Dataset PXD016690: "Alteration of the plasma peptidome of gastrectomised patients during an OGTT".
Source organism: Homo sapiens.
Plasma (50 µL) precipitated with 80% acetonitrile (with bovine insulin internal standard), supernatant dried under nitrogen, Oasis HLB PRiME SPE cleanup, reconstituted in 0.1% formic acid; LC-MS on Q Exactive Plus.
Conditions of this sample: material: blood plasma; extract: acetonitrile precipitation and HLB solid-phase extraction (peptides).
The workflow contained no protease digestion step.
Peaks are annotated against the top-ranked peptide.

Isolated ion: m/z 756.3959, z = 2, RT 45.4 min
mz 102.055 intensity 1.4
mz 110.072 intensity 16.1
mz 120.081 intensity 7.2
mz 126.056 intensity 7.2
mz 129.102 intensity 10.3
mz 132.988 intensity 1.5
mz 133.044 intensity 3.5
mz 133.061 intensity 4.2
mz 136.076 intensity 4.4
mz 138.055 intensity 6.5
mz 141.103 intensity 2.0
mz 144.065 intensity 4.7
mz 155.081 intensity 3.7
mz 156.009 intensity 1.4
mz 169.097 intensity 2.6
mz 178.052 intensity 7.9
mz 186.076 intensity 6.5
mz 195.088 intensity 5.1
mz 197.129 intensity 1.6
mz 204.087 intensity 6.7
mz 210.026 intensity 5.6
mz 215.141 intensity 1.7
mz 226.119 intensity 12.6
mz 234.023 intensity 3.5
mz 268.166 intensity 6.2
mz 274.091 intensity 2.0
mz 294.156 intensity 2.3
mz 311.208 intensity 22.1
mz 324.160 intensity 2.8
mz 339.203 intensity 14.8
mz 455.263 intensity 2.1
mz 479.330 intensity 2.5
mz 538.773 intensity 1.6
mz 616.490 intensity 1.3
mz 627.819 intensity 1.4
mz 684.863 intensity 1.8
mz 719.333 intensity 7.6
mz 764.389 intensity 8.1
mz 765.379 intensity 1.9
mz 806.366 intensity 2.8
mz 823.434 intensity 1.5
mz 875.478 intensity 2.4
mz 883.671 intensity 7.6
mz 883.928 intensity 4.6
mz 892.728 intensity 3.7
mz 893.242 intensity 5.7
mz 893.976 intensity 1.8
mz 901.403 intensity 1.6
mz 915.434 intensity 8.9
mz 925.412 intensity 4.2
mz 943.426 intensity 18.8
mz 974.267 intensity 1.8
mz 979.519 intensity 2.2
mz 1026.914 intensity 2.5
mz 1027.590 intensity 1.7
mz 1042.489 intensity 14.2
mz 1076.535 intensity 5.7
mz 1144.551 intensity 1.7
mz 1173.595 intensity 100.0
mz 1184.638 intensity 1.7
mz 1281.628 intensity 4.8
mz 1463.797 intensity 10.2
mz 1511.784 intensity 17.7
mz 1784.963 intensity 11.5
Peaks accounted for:
* 1173.595 = y12
* 311.208 = a4
* 1511.784 = precursor
* 110.072 = imm. H
* 339.203 = b4
* 226.119 = b3
* 764.389 = y7
* 268.166 = int(PGL)
* 1076.535 = y11
* 1281.628 = b14
* 169.097 = b2
* 455.263 = y4
* 141.103 = a2
* 1144.551 = b13
* 538.773 = y11 2+
Rank 1: APGLPPAGSPPDSHVL (confident, 99%)
Modified residues: none
Chemical formula: C68H106N18O21
Monoisotopic mass: 1510.7780 Da
Share of listed intensity explained: 49%
Protein match: Alpha-2-HS-glycoprotein (AHSG, P02765)
Species: Homo sapiens
Measured neutral mass: 1510.777 Da